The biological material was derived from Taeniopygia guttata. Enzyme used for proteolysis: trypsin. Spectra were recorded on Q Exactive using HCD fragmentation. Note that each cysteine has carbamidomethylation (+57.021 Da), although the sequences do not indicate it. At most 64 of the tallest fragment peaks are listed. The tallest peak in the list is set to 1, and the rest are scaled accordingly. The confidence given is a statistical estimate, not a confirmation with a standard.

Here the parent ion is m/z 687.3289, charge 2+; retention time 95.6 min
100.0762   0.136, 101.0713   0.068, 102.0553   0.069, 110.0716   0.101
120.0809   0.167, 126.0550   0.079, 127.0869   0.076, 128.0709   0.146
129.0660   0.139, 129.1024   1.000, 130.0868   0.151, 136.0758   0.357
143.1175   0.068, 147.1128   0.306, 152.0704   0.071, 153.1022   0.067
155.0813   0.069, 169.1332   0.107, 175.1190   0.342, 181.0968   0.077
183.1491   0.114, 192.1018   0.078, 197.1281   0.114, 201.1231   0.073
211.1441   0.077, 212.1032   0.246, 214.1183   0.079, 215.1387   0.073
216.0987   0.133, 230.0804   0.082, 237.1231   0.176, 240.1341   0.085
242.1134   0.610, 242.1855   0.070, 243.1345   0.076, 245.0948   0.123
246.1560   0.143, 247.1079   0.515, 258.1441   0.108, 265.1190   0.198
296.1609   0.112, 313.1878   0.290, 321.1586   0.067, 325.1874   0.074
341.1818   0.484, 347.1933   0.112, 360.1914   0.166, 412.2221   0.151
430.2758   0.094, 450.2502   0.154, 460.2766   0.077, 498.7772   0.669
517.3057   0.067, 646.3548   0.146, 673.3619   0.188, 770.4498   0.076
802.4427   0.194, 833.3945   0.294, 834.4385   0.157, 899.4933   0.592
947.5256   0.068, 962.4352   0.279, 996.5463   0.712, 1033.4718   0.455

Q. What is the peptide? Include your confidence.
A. [+27.9949]-VNVAECGGEALAR (0.90)

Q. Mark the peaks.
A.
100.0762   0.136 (a1), 101.0713   0.068 (?), 102.0553   0.069 (immonium E), 110.0716   0.101 (?)
120.0809   0.167 (?), 126.0550   0.079 (?), 127.0869   0.076 (?), 128.0709   0.146 (b1)
129.0660   0.139 (?), 129.1024   1.000 (?), 130.0868   0.151 (?), 136.0758   0.357 (?)
143.1175   0.068 (?), 147.1128   0.306 (?), 152.0704   0.071 (?), 153.1022   0.067 (?)
155.0813   0.069 (?), 169.1332   0.107 (?), 175.1190   0.342 (y1), 181.0968   0.077 (?)
183.1491   0.114 (?), 192.1018   0.078 (?), 197.1281   0.114 (?), 201.1231   0.073 (?)
211.1441   0.077 (?), 212.1032   0.246 (?), 214.1183   0.079 (a2), 215.1387   0.073 (?)
216.0987   0.133 (?), 230.0804   0.082 (?), 237.1231   0.176 (?), 240.1341   0.085 (?)
242.1134   0.610 (b2), 242.1855   0.070 (?), 243.1345   0.076 (?), 245.0948   0.123 (?)
246.1560   0.143 (y2), 247.1079   0.515 (?), 258.1441   0.108 (?), 265.1190   0.198 (?)
296.1609   0.112 (?), 313.1878   0.290 (a3), 321.1586   0.067 (?), 325.1874   0.074 (?)
341.1818   0.484 (b3), 347.1933   0.112 (?), 360.1914   0.166 (?), 412.2221   0.151 (b4)
430.2758   0.094 (y4), 450.2502   0.154 (?), 460.2766   0.077 (?), 498.7772   0.669 (?)
517.3057   0.067 (?), 646.3548   0.146 (?), 673.3619   0.188 (y7), 770.4498   0.076 (?)
802.4427   0.194 (?), 833.3945   0.294 (y8), 834.4385   0.157 (?), 899.4933   0.592 (?)
947.5256   0.068 (?), 962.4352   0.279 (y9), 996.5463   0.712 (?), 1033.4718   0.455 (y10)